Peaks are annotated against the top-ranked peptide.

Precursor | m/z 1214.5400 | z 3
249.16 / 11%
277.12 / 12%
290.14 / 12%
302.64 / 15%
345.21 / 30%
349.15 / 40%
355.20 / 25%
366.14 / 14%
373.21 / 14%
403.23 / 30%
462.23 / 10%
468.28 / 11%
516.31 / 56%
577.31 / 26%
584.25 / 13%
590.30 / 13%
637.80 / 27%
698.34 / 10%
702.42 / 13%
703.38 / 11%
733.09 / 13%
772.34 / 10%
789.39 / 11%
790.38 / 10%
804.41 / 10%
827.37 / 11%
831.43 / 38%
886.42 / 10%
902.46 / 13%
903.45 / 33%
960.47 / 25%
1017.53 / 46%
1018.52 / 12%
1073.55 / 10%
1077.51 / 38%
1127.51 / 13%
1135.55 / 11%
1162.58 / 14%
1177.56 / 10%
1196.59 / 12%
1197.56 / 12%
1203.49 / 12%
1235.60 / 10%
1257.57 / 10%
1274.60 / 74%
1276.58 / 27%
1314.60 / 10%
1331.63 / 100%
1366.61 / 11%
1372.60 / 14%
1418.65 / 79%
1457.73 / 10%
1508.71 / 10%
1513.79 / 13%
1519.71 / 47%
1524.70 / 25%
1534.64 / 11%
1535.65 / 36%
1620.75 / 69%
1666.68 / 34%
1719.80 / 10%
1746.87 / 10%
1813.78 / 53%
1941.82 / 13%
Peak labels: 290.14 y2 | 349.15 b3 | 403.23 y3 | 462.23 b4 | 516.31 y4 | 590.30 b5 | 637.80 y11^2 | 702.42 y6 | 703.38 b6 | 831.43 b7 | 960.47 b8 | 1017.53 y9 | 1073.55 b9 | 1177.56 y10 | 1257.57 y11-NH3 | 1274.60 y11 | 1314.60 y12-NH3 | 1331.63 y12 | 1418.65 y13 | 1519.71 y14 | 1620.75 y15 | 1719.80 y16
ID: GQYLQLQELEC(cam)DWEEVTTSGPC(cam)GEESVLLDR with an M+1 precursor
Confidence: 0.90
Monoisotopic mass: 3639.6345 Da; Explained intensity: 51%; Backbone bonds with an ion: 19 of 30; Protein's organism: Homo sapiens; Order not fixed by the main ion series: G1-Y3, E10-E15, G23-E25, S26-V27, D30-R31

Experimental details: The origin of the sample is Homo sapiens. The sample: strain: OVISE; material: cultured cells; genotype: ARID1A mutant with tet-inducible wild-type ARID1A; treatment: vehicle (DMSO); time: 96 h; medium: RPMI 1640 with 10% fetal calf serum. Protease for the digest: trypsin. The fragmentation method was HCD.